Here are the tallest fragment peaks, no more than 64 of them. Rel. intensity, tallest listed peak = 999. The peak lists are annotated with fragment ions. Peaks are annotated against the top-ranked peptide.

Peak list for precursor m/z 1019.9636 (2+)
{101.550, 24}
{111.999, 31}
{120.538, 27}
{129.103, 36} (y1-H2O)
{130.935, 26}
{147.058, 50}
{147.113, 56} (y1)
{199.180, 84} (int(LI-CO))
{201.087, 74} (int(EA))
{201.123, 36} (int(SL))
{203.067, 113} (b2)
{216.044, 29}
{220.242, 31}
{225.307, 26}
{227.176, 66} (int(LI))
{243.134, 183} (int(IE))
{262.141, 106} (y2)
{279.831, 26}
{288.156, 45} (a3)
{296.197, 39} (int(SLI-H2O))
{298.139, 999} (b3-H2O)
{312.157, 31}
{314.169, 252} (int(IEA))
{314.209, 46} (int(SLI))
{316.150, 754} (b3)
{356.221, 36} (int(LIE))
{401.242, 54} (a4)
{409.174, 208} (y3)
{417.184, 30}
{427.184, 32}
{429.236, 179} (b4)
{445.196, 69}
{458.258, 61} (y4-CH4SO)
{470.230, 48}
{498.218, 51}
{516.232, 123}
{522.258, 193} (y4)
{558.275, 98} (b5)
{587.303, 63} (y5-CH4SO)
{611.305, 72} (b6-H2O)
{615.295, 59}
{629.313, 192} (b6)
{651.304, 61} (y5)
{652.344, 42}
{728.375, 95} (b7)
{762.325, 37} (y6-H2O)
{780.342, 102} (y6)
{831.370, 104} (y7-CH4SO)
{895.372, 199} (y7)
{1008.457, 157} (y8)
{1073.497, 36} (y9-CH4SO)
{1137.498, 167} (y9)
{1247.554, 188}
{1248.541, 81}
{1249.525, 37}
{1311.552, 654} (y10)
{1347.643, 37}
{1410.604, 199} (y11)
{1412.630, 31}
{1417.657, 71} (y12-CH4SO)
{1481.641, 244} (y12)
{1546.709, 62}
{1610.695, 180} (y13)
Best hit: N[+0.9840]SLIEAVC[+71.0371]ELDEELM[+15.9949]DK
Match confidence: 0.90
Species: Bacillus subtilis; Neutral mass: 2037.913 Da

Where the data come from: The specimen is from Bacillus subtilis subsp. subtilis str. 168. Digestion protease: trypsin. Note that the instrument was Q Exactive.